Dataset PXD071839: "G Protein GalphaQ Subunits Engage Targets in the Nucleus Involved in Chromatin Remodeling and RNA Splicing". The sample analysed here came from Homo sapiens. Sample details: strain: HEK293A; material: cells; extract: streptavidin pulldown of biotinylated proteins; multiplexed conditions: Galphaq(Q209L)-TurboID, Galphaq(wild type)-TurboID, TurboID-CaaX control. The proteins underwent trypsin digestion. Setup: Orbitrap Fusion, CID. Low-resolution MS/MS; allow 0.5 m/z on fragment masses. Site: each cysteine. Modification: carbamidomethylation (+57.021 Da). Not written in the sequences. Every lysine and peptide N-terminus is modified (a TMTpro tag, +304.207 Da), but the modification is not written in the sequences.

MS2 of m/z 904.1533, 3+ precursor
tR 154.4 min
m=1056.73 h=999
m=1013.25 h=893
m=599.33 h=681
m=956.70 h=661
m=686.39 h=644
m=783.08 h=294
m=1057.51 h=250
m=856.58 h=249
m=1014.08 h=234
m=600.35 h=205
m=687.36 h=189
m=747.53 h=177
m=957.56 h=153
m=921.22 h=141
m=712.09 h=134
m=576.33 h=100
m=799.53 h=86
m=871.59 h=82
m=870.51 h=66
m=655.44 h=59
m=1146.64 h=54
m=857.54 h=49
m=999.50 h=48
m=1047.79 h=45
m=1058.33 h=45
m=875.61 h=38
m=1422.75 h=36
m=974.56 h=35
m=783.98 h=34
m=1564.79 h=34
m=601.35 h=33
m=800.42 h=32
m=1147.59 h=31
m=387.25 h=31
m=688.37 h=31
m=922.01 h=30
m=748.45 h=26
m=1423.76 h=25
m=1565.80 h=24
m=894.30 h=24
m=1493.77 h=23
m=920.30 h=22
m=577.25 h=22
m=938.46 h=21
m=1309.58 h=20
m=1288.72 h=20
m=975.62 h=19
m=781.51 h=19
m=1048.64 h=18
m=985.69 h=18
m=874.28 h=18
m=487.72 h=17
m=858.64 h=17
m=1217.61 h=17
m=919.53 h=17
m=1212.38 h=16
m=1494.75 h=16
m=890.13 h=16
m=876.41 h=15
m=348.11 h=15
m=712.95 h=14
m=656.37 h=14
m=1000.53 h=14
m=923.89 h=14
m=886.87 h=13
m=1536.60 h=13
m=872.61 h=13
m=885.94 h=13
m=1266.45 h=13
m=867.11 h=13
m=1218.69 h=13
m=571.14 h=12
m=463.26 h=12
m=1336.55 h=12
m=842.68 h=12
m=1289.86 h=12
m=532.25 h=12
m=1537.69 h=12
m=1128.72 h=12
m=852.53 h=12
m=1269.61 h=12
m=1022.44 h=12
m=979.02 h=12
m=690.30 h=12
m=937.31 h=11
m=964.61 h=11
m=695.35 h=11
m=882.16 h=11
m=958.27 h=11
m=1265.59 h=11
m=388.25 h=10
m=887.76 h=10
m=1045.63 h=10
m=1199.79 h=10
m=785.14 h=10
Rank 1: SAIPAMVGDYIAAFEAISPDVLR (prob. 99%)
PTMs: only the fixed ones; Molecular formula: C117[13C]7H197N27[15N]2O36S; Precursor mass error: +0.3 ppm; Matched intensity: 77%; Bonds covered: 11 of 22; Species: Homo sapiens; Observed mass: 2709.438 Da; Order not shown by the fragments: S1-I3, P4-M6, G8-I11, A13-F14, P19-D20, V21-R23
Ion assignments:
387.25: y3
388.25: y3 iso1
576.33: b3
577.25: b3 iso1
599.33: y5
600.35: y5 iso1
655.44: b4-H2O
656.37: b4-H2O iso1
686.39: y6
687.36: y6 iso1
712.09: b11++
747.53: b12++
783.08: y14++ or b13++
799.53: y7
800.42: y7 iso1
856.58: b14++
870.51: y8
875.61: b6
876.41: b6 iso1
921.22: b15++
956.70: b16++
974.56: b7
975.62: b7 iso1
999.50: y9
1000.53: y9 iso1
1013.25: b17++
1047.79: b18-H2O++
1056.73: b18++
1422.75: b11
1423.76: b11 iso1
1493.77: b12
1494.75: b12 iso1